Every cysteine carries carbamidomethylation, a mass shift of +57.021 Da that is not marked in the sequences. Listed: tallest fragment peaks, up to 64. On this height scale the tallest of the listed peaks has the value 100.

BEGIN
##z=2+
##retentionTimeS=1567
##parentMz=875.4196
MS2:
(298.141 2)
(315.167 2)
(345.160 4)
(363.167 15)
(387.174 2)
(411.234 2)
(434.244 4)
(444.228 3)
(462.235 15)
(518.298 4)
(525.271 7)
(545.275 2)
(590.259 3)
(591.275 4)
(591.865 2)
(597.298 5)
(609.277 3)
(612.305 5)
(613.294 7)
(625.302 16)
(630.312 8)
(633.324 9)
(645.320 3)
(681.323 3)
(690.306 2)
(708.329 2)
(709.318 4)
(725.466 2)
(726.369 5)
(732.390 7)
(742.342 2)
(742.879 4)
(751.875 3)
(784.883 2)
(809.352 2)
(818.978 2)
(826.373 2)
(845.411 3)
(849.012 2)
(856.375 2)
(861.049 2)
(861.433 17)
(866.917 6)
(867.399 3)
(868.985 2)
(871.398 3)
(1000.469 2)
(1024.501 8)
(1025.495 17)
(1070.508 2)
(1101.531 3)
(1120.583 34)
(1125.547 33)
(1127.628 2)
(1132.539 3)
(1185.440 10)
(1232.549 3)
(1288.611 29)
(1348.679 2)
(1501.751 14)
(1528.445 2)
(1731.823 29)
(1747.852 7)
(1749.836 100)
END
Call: FTNVYTYEVDGNTVK
Confidence: 0.99
Precursor mass error: -0.6 ppm
Bond coverage: 8 of 14
Neutral mass: 1748.825 Da
Peaks accounted for:
- int TNV, 315.167
- b3-H2O, 345.160
- b3, 363.167
- a4, 434.244
- b4-H2O, 444.228
- b4, 462.235
- y5, 518.298
- b5, 625.302
- y6, 633.324
- b6-H2O, 708.329
- b6-NH3, 709.318
- y7, 732.390
- y8, 861.433
- parent-NH3++, 866.917
- b7-H2O, 871.398
- y9, 1024.501
- y10, 1125.547
- b10, 1232.549
- y11, 1288.611
- parent, 1749.836

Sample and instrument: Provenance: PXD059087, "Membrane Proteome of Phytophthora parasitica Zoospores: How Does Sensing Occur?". The sample originates from Phytophthora nicotianae. Cleavage enzyme: trypsin. Source instrument: timsTOF Pro.